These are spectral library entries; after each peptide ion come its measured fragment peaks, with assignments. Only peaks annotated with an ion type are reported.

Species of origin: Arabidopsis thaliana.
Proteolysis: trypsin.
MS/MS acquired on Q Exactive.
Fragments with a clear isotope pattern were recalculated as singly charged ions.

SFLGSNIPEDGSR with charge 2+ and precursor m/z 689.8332
120.080 3 immonium F
175.117 6 y1
207.111 29 a2
235.106 28 b2
319.169 18 y3
330.648 2 y6^2
348.188 2 b3
372.186 5 int. LGSN
434.196 3 y4
606.282 2 b6
660.289 100 y6
701.353 2 b7-H2O
773.373 9 y7
887.417 13 y8
974.444 18 y9
1031.467 53 y10
1144.547 7 y11
Estimated probability: 0.99

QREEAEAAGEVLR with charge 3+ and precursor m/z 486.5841
175.118 69 y1
200.102 10 int. AAG
272.127 5 b4^2
288.202 37 y2
387.270 17 y3
516.312 11 y4
543.248 8 b4
573.332 100 y5
644.369 59 y6
715.409 8 y7
743.326 21 b6
814.366 12 b7
Estimated probability: 0.99

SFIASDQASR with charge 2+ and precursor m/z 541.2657
120.080 24 immonium F
175.118 18 y1
207.111 60 a2
235.106 33 b2
348.189 5 b3
461.241 13 y4
663.301 55 y6
734.337 100 y7
847.421 56 y8
Estimated probability: 0.98

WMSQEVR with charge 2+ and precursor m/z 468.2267
159.091 36 immonium W
175.118 12 y1
216.096 4 int. SQ
274.185 23 y2
290.130 18 a2
318.125 3 b2
345.138 3 int. SQE
403.227 4 y3
514.258 3 y4-NH3
531.285 9 y4
618.316 100 y5
731.343 4 y6-H2O
749.354 67 y6
Estimated probability: 0.90